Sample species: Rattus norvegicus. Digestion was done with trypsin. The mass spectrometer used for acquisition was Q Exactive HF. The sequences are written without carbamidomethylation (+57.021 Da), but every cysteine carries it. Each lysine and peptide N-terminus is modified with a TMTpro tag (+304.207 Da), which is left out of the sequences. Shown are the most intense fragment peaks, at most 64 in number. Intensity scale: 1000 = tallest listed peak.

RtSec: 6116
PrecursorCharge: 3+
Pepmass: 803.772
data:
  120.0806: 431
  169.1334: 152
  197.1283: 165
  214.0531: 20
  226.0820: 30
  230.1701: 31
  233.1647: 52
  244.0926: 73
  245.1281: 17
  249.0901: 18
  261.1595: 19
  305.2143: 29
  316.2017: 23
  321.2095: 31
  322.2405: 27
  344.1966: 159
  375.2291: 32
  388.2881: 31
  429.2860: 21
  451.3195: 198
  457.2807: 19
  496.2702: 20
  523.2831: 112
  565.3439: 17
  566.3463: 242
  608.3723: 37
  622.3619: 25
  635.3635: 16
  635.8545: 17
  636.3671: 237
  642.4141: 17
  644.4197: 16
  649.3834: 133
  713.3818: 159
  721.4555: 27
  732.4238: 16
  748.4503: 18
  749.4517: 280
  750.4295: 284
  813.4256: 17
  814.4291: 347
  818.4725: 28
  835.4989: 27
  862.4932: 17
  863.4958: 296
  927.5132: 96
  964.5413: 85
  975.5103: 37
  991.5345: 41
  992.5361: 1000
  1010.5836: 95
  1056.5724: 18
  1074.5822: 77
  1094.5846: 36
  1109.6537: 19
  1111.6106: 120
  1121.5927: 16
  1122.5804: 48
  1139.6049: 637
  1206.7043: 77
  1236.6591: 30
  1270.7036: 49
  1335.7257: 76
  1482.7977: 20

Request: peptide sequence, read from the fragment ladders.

Since the precursor at m/z 803.772 has charge 3+, its neutral mass is 2408.294 Da.

y-ion ladder, read starting at the C-terminus, from H2O plus a proton (19.018):
y1 451.3195: +432.3017 = K(+304.21)
y2 566.3463: +115.0268 = D
y3 713.3818: +147.0355 = M(+15.99)
y4 814.4291: +101.0473 = T
y5 927.5132: +113.0841 = L/I
y6 1074.5822: +147.0690 = F
y8 1270.7036: +196.1214 = a mass that would fit P + V
Spacing between the final y ion and MH+: 1138.60 = residues not identified by this step

b series, N-terminal residue first, counted from a proton (1.007):
b? 523.2831: +522.2758 = a mass that would fit A + M(+15.99), or M + S, after taking off the terminal +304.21
b? 636.3671: +113.0840 = L/I
b? 749.4517: +113.0846 = L/I
b? 863.4958: +114.0441 = N
b? 992.5361: +129.0403 = E
b? 1139.6049: +147.0688 = F
b? 1236.6591: +97.0542 = P
b? 1335.7257: +99.0666 = V
b? 1482.7977: +147.0720 = F

Result: [522.2758]LLNEFPVFLTM(ox)DK, incomplete where a mass is shown. L is written for L/I.

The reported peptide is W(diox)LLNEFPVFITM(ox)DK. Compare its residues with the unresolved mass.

The gap of 522.2758 is (tmtpro)-W(diox), calculated 522.276.
Whole peptide: calculated 2408.295 Da, measured 2408.294.

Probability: 90%
Ion assignments:
m/z 120.0806: immonium F
m/z 169.1334: internal PV-CO
m/z 197.1283: internal PV
m/z 226.0820: internal NE-H2O
m/z 233.1647: internal FI-CO
m/z 244.0926: internal NE
m/z 245.1281: internal FP
m/z 249.0901: internal TM(ox)
m/z 261.1595: internal FI
m/z 305.2143: cleaved tag
m/z 344.1966: internal FPV
m/z 451.3195: y1
m/z 457.2807: internal PVFI
m/z 523.2831: b1
m/z 566.3463: y2
m/z 608.3723: a2
m/z 635.8545: y8++
m/z 636.3671: b2
m/z 649.3834: y3-CH4SO
m/z 713.3818: y3
m/z 721.4555: a3
m/z 749.4517: b3
m/z 750.4295: y4-CH4SO
m/z 814.4291: y4
m/z 835.4989: a4
m/z 863.4958: b4
m/z 927.5132: y5
m/z 964.5413: a5
m/z 975.5103: b5-NH3
m/z 992.5361: b5
m/z 1010.5836: y6-CH4SO
m/z 1056.5724: y6-H2O
m/z 1074.5822: y6
m/z 1109.6537: y7-CH4SO
m/z 1111.6106: a6
m/z 1121.5927: b6-H2O
m/z 1122.5804: b6-NH3
m/z 1139.6049: b6
m/z 1206.7043: y8-CH4SO
m/z 1236.6591: b7
m/z 1270.7036: y8
m/z 1335.7257: b8
m/z 1482.7977: b9